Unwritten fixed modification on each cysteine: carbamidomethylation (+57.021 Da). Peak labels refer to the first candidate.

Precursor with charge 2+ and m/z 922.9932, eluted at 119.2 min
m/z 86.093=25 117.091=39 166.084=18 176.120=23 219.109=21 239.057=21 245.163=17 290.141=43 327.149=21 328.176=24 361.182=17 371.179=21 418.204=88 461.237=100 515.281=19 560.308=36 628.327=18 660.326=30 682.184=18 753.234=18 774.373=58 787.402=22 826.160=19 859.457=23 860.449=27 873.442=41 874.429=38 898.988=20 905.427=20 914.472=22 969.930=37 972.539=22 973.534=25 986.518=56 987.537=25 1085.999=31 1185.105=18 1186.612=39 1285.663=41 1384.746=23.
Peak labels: 290.141 is y(2), 361.182 is y(3), 418.204 is y(4), 660.326 is y(6), 774.373 is y(7), 873.442 is y(8), 986.518 is y(9), 1186.612 is y(11), 1285.663 is y(12), 1384.746 is y(13), 219.109 is b(2), 461.237 is b(4), 560.308 is b(5), 859.457 is b(8), 972.539 is b(9), 914.472 is parent-NH3²⁺, 973.534 is b(9) iso1
Suggested sequence: FALEVVEAIVNEIGADR - 99%
Modified residues: none; Elemental formula: C82H133N21O27; Monoisotopic mass: 1843.9680 Da; Error: +2.1 ppm; Intensity explained: 56%; Cleavages seen: 11 of 16; Measured neutral mass: 1843.972 Da; Order taken from the database: F1-A2, L3-E4, E7-A8, E12-I13, D16-R17

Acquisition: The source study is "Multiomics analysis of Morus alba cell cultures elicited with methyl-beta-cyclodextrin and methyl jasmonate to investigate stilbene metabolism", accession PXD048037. The sample derives from Morus alba. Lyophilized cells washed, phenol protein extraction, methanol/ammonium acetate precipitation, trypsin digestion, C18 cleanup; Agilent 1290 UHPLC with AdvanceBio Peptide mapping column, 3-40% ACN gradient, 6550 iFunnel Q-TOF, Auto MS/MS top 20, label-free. The sample: material: suspension culture cells; extract: total protein, phenol extraction, tryptic digest; time: 48 h. Enzymatic digestion was performed using trypsin. Note that the data were acquired on 6550 iFunnel Q-TOF LC/MS with CID fragmentation.